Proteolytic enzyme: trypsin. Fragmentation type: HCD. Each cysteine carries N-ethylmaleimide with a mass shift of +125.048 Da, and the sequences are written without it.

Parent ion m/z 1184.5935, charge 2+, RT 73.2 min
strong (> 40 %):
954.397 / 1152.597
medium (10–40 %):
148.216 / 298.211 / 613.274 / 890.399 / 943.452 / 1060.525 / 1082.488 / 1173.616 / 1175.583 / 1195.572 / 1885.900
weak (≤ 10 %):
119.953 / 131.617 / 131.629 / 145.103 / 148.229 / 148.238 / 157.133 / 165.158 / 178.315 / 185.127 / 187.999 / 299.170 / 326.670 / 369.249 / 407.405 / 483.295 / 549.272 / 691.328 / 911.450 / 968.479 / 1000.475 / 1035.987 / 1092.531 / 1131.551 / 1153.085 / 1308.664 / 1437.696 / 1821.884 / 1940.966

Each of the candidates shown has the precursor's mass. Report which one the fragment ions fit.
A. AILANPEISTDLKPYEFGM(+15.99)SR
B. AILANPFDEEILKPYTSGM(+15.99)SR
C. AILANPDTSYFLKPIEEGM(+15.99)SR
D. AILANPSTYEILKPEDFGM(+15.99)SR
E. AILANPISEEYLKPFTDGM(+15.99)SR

The peptide is AILANPSTYEILKPEDFGM(+15.99)SR (D). Series b and y, matched ions: 10 for A, 9 for B, 9 for C, 17 for D and 9 for E.

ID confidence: 99%
Peaks accounted for:
m/z 613.274: y(5)
m/z 954.397: y(8)
m/z 1082.488: y(9)
m/z 1195.572: y(10)
m/z 1308.664: y(11)
m/z 1437.696: y(12)
m/z 1885.900: y(16)
m/z 943.452: y(16)(2+)
m/z 1000.475: y(17)(2+)
m/z 1035.987: y(18)(2+)
m/z 1092.531: y(19)(2+)
m/z 185.127: b(2)
m/z 298.211: b(3)
m/z 369.249: b(4)
m/z 483.295: b(5)
m/z 1060.525: b(10)
m/z 1173.616: b(11)
m/z 549.272: y(5)-CH4SO
m/z 890.399: y(8)-CH4SO
m/z 1821.884: y(16)-CH4SO
m/z 911.450: y(16)-CH4SO(2+)
m/z 968.479: y(17)-CH4SO(2+)
m/z 157.133: a(2)
m/z 1152.597: precursor-CH4SO(2+)
m/z 1175.583: precursor-H2O(2+)
m/z 299.170: internal LAN
m/z 691.328: internal PSTYEI